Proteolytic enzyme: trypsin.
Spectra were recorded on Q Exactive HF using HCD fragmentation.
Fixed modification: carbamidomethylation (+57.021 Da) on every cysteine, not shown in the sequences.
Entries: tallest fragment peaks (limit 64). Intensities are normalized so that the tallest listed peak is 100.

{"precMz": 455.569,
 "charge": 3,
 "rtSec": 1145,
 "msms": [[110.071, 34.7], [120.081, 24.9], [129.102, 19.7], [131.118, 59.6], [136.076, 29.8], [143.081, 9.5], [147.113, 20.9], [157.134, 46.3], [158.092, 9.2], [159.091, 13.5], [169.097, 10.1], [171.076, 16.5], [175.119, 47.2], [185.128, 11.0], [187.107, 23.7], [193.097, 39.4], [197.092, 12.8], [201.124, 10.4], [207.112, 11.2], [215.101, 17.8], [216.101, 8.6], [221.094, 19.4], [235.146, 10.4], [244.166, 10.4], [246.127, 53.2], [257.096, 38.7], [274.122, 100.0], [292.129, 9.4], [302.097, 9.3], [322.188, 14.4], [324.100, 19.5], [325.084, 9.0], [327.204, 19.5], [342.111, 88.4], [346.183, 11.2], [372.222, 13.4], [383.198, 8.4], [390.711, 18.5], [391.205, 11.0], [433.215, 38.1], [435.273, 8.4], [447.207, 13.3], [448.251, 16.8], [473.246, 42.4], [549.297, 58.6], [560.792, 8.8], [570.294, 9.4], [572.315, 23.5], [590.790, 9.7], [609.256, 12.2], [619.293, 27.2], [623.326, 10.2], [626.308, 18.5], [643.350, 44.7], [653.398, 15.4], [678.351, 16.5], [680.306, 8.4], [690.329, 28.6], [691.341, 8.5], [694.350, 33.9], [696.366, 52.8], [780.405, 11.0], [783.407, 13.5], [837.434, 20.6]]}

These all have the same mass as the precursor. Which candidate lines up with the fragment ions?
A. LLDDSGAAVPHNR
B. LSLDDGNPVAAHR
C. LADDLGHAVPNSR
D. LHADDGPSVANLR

C

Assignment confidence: almost certain, 99%
Fragment matches:
mz,ion
175.119,y1
473.246,y4
572.315,y5
643.350,y6
780.405,y7
390.711,y7^2+
837.434,y8
590.790,y11^2+
626.308,y12^2+
185.128,b2
158.092,y1-17
157.134,a2
302.097,int. ADD
110.071,imm H